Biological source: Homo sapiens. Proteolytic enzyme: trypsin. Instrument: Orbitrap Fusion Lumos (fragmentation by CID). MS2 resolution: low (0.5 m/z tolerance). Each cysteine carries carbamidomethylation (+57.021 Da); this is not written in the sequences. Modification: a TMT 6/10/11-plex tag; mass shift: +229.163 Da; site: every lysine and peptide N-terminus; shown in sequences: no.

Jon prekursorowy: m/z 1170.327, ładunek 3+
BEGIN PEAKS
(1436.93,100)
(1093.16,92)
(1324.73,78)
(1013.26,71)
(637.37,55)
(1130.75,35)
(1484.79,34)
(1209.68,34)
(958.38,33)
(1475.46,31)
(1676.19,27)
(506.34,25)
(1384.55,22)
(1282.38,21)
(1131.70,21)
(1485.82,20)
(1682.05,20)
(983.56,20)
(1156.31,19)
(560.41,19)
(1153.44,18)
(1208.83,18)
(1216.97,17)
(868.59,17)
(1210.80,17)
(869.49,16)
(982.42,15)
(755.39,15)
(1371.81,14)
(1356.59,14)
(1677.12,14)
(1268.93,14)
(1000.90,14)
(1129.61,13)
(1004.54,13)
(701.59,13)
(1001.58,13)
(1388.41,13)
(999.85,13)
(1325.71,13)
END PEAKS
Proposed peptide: EFMPPGLQELIPFVKPAPIEQEPSK
Match confidence: high, 99%
PTMs: only the fixed ones | Molecular formula: C156[13C]12H265N32[15N]3O43S | Theoretical neutral mass: 3507.9660 Da | Intensity explained: 70% | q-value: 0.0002 | Protein: Serine--tRNA ligase, cytoplasmic (SARS1, P49591) | Organism: Homo sapiens
Ions assigned:
- b2, 506.34
- y3, 560.41
- b3, 637.37
- y22+++, 958.38
- b7-H2O, 983.56
- b7, 1001.58
- y14++, 1013.26
- b15++, 1093.16
- b8, 1129.61
- y9-H2O, 1209.68
- y9-H2O isotope, 1210.80
- b18-H2O++, 1216.97
- b19++, 1282.38
- y10, 1324.73
- y10 isotope, 1325.71
- b10, 1371.81
- y21++, 1388.41
- y22++, 1436.93
- b22++, 1475.46
- b11, 1484.79
- b11 isotope, 1485.82
- y11, 1682.05